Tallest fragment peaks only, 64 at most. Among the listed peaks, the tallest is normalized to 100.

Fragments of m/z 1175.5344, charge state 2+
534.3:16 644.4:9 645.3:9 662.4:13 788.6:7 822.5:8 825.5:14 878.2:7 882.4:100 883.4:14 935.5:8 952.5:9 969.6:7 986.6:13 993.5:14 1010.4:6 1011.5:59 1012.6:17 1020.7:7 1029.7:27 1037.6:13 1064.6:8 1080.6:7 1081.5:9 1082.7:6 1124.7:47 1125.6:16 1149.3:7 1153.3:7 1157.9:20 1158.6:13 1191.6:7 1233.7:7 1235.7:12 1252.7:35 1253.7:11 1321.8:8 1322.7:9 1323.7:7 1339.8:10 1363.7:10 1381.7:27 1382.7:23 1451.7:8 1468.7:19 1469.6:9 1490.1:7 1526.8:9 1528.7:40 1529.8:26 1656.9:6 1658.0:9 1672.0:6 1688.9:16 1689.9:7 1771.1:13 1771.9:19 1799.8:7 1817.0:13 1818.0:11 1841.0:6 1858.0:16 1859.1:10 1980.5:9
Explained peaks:
534.3 y4
662.4 y5 +Q
825.5 y6 +Y
882.4 y7 +G
1011.5 y8 +E
1124.7 y9 +L
1252.7 y10 +Q
1381.7 y11 +E
1528.7 y12 +F
1656.9 y13 +Q
1771.1 y14 +N
1858.0 y15 +S
1029.7 y17++ +SL
822.5 b7
969.6 b8 +F
1339.8 b11 +EQL
1468.7 b12 +E
1688.9 b14 +GY
1817.0 b15 +Q
644.4 y5-H2O
993.5 y8-H2O
1235.7 y10-NH3
1363.7 y11-H2O
1841.0 y15-NH3
1020.7 y17-H2O++
952.5 b8-NH3
1080.6 b9-H2O
1081.5 b9-NH3
1321.8 b11-H2O
1322.7 b11-NH3
1451.7 b12-NH3
1672.0 b14-NH3
1799.8 b15-NH3
883.4 y7 13C
1012.6 y8 13C
1082.7 b9-NH3 13C
1125.6 y9 13C
1253.7 y10 13C
1323.7 b11-NH3 13C
1382.7 y11 13C
1469.6 b12 13C
1529.8 y12 13C
1689.9 b14 13C
1818.0 b15 13C
1859.1 y15 13C
Suggested sequence: YESLSNQFEQLEGYQYESK(+8) 99%
Error: +0.6 ppm
Share of listed intensity explained: 81%
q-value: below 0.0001
Species: Staphylococcus aureus
Neutral mass: 2349.054 Da
Order taken from the database: Y1-E2, S3-L4, Y16-K19

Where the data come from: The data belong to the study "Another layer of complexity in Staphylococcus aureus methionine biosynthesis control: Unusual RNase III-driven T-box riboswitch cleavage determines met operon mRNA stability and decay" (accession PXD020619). Source organism: Staphylococcus aureus subsp. aureus str. Newman. Proteins were digested with trypsin. Spectra were acquired by CID fragmentation. MS2 resolution: low (0.5 m/z tolerance).